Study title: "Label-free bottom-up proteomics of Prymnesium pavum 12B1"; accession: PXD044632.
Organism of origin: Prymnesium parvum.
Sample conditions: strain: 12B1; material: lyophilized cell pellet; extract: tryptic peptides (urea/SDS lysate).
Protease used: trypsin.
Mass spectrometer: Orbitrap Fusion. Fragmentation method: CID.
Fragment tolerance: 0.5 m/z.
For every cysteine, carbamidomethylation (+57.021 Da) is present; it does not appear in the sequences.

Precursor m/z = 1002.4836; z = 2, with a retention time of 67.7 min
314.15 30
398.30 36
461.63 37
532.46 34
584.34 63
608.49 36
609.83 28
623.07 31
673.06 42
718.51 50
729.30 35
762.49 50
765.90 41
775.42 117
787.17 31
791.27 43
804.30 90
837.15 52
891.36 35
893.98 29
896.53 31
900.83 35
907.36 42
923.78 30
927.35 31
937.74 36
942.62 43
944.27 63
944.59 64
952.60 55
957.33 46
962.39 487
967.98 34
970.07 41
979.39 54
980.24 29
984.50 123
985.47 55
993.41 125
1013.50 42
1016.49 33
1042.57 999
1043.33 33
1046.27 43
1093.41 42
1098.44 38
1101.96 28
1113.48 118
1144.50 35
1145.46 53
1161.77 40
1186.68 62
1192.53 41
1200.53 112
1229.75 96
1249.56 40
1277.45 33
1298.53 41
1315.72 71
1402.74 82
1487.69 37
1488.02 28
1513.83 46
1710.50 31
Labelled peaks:
- y(5), 532.46
- y(7), 718.51
- y(8), 775.42
- y(11), 1042.57
- y(12), 1113.48
- y(13), 1200.53
- y(15), 1402.74
- y(16) 2+, 765.90
- b(8), 804.30
- b(9), 891.36
- b(10), 962.39
- b(13), 1229.75
- y(16)-NH3, 1513.83
- b(6)-H2O, 584.34
- b(12)-H2O, 1098.44
- prec-H2O 2+, 993.41
Plausible peptides:
1. GVSMVQSDSAPGLGGEASQVK, 99%
Calculated monoisotopic mass: 2002.9630 Da | Precursor mass error: -5.1 ppm | Intensity explained: 56% | Taxon: Prymnesium parvum | Stretches of unproven order: G1-V5, S7-D8, P11-L13, G15-E16, A17-K21